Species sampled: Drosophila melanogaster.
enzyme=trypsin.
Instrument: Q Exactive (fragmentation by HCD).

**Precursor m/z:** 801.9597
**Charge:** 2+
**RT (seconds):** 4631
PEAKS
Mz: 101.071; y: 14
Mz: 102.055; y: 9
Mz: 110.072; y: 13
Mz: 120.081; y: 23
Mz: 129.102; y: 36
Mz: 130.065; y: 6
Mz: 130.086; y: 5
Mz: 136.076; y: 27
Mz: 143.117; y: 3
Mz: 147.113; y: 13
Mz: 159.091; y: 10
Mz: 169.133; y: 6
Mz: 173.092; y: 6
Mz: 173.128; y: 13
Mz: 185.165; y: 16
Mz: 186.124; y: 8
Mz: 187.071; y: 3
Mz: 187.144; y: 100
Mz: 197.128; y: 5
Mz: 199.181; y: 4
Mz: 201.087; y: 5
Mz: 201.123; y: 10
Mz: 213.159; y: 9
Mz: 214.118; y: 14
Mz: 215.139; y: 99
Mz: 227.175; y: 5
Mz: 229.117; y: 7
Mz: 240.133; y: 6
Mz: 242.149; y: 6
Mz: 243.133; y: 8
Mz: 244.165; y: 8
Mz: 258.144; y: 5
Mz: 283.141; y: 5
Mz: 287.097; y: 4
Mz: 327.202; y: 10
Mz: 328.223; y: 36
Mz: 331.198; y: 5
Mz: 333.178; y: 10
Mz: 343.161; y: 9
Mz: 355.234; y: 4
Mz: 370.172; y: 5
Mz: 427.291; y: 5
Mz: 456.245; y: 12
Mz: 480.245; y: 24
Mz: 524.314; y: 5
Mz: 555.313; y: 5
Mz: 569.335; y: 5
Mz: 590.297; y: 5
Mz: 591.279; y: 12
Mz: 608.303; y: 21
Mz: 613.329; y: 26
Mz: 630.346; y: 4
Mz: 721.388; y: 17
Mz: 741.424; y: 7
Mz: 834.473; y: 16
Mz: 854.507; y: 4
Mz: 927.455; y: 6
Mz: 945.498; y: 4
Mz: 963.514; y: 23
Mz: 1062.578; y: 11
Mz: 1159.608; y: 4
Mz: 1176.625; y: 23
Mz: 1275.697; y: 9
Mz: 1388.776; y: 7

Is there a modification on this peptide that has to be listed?
Modifications to report: none.

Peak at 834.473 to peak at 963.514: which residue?
The interval measures 129.041 and matches glutamate (E), residue mass 129.043.

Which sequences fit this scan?
TILVNVELIQFGEK (confidence 99%)

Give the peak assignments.
147.11 -> y1, 333.18 -> y3, 480.25 -> y4, 608.30 -> y5, 721.39 -> y6, 834.47 -> y7, 963.51 -> y8, 1062.58 -> y9, 1176.63 -> y10, 1275.70 -> y11, 1388.78 -> y12, 215.14 -> b2, 328.22 -> b3, 427.29 -> b4, 129.10 -> y1-H2O, 130.09 -> y1-NH3, 258.14 -> y2-H2O, 590.30 -> y5-H2O, 591.28 -> y5-NH3, 945.50 -> y8-H2O, 1159.61 -> y10-NH3, 197.13 -> b2-H2O, 187.14 -> a2, 185.17 -> int. LV-CO, 186.12 -> int. VN-CO, 187.07 -> int. GE, 199.18 -> int. IL-CO, 201.12 -> int. VE-CO, 213.16 -> int. LV, 214.12 -> int. VN, 227.18 -> int. IL, 229.12 -> int. VE, 242.15 -> int. IQ, 243.13 -> int. EL, 327.20 -> int. LVN, 343.16 -> int. NVE, 355.23 -> int. LIQ, 456.25 -> int. NVEL, 101.07 -> imm. Q, 102.06 -> imm. E, 120.08 -> imm. F

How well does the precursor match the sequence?
Compared with the calculated m/z (801.9587), the error amounts to +1.2 ppm.

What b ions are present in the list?
b2, b3 and b4.

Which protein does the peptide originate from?
LD30155p (lost, Q9VN21), residues 485 to 498.

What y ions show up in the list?
y1, y3, y4, y5, y6, y7, y8, y9, y10, y11 and y12.